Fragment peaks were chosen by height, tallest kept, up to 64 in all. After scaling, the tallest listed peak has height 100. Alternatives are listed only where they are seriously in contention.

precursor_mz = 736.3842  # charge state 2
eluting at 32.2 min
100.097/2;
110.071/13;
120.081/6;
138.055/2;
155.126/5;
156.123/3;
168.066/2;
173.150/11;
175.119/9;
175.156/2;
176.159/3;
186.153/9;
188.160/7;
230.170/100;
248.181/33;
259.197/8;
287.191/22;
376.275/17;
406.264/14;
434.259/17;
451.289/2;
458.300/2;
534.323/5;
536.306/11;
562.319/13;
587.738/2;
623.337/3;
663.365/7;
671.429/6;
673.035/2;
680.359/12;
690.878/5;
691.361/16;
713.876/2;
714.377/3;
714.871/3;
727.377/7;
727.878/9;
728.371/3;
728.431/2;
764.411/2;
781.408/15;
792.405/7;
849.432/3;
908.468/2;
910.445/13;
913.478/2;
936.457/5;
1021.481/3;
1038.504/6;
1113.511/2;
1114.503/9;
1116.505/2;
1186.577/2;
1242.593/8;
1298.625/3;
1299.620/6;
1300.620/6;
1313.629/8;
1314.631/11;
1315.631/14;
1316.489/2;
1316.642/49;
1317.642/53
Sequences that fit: {"[+229.1629]-GFQETGSC[+57.0215]K[+229.1629]": 0.99}
Modified residues: a TMT 6/10/11-plex tag on the N-terminus, carbamidomethylation on C8 and a TMT 6/10/11-plex tag on K9
Matched intensity: 51%
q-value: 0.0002
Source protein: mRNA decay activator protein ZFP36 (zgc:162730, A0A669AZ32)
Organism: Oreochromis niloticus
Measured neutral mass: 1470.754 Da
Peak identities: 376.275 = y1 +K[+229.1629], 536.306 = y2 +C[+57.0215], 623.337 = y3 +S, 680.359 = y4 +G, 781.408 = y5 +T, 910.445 = y6 +E, 1038.504 = y7 +Q, 287.191 = b1 +[+229.1629]-G, 434.259 = b2 +F, 562.319 = b3 +Q, 691.361 = b4 +E, 792.405 = b5 +T, 849.432 = b6 +G, 936.457 = b7 +S, 1021.481 = y7-NH3, 259.197 = a1, 406.264 = a2, 534.323 = a3, 663.365 = a4, 764.411 = a5, 908.468 = a7, 727.377 = precursor-H2O++, 120.081 = imm(F), 230.170 = tag ion, 727.878 = precursor-H2O++ M+1

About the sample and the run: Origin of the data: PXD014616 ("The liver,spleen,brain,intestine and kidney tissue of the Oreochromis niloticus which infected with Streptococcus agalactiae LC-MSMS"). Species: Oreochromis niloticus niloticus. Recorded for this sample: fraction: 10. Proteins were cut into peptides with trypsin. These are HCD spectra acquired on Q Exactive.